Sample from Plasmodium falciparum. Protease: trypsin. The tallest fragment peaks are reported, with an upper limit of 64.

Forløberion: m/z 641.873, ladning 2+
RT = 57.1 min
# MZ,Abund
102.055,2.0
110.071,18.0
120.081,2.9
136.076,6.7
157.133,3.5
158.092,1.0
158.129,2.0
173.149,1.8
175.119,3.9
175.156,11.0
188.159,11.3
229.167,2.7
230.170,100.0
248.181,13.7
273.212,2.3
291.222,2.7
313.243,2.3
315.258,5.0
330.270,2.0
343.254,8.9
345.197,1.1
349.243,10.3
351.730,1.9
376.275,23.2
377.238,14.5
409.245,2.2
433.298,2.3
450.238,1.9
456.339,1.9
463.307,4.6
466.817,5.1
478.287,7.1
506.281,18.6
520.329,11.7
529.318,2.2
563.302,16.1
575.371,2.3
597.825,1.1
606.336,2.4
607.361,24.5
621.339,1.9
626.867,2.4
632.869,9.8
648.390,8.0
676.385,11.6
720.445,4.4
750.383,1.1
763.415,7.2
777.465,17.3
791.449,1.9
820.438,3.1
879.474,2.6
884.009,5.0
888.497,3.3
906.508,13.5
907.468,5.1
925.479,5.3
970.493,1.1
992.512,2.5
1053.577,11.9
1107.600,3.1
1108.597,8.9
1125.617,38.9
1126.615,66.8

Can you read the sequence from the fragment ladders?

Precursor (2+) at m/z 641.873: neutral mass 1281.731 Da.

y ladder, starting at 19.018 for water plus a proton, read from the C-terminus:
y1 376.275: +357.257 = K(+229.16)
y2 463.307: +87.032 = S
y3 520.329: +57.022 = G
y4 607.361: +87.032 = S
y5 720.445: +113.084 = L/I
y6 777.465: +57.020 = G
y7 906.508: +129.043 = E
MH+ - last y ion: 376.23 = F with the terminal +229.16

With a proton (1.007) as the starting point, the b ladder from the N-terminus reads:
b1 377.238: +376.231 = F with the terminal +229.16
b2 506.281: +129.043 = E
b3 563.302: +57.021 = G
b4 676.385: +113.083 = L/I
b5 763.415: +87.030 = S
b6 820.438: +57.023 = G
b7 907.468: +87.030 = S
Delta (MH+ - H2O - last b): 357.26 = K(+229.16)

The assignment is (tmt)-FEGISGSK(tmt), and calculation gives its mass as 1281.733 Da. The masses do not tell L from I, so that choice is not read from the ladders.

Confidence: 0.99
Peak annotations:
  102.055 Imm-E
  120.081 Imm-F
  230.170 intact tag
  349.243 a1+
  376.275 y1+
  377.238 b1+
  463.307 y2+
  478.287 a2+
  506.281 b2+
  520.329 y3+
  563.302 b3+
  607.361 y4+
  632.869 p-H2O++
  648.390 a4+
  676.385 b4+
  720.445 y5+
  763.415 b5+
  777.465 y6+
  820.438 b6+
  879.474 a7+
  888.497 y7-H2O+
  906.508 y7+
  907.468 b7+